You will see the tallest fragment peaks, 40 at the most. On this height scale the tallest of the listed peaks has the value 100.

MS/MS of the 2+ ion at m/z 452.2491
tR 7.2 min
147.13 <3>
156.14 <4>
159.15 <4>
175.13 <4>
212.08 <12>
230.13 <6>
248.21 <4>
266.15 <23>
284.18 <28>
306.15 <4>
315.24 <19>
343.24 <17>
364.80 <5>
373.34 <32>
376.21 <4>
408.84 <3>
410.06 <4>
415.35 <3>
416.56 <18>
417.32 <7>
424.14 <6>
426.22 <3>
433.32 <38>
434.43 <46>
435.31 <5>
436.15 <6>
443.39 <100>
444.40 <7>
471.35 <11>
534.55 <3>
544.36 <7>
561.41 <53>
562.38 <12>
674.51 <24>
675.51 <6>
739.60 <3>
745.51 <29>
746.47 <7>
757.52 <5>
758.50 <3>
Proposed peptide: ASAIQGTQK
Confidence: 99%
Other candidates: n/a
Modified residues: none
Error: +1.7 ppm
Explained intensity: 69%
Bond coverage: 6 of 8
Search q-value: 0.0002
Precursor neutral mass: 902.484 Da
Assigned peaks: 147.13 is y1, 159.15 is b2, 212.08 is b3-H2O, 230.13 is b3, 315.24 is a4, 343.24 is b4, 373.34 is y7^2+, 376.21 is y3, 415.35 is y4-H2O, 433.32 is y4, 443.39 is precursor-H2O^2+, 471.35 is b5, 544.36 is y5-NH3, 561.41 is y5, 562.38 is y5 13C, 674.51 is y6, 675.51 is y6 13C, 739.60 is b8-H2O, 745.51 is y7, 746.47 is y7 13C, 757.52 is b8

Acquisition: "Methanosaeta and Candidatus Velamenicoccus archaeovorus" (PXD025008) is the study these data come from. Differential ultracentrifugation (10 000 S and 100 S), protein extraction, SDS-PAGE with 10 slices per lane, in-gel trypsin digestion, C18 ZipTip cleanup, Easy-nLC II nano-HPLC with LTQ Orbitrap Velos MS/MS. Recorded for this sample: run type: fraction series; organism: Methanosaeta and Candidatus Velamenicoccus archaeovorus (enrichment culture); material: cells; medium: methanogenic medium with limonene as carbon source; extract: 10 000 S pellet (10kS cells); fraction: gel slice 04. Proteolytic enzyme: trypsin. Spectra were acquired by CID fragmentation; the instrument was LTQ Orbitrap Velos. Low-resolution MS/MS; allow 0.5 m/z on fragment masses.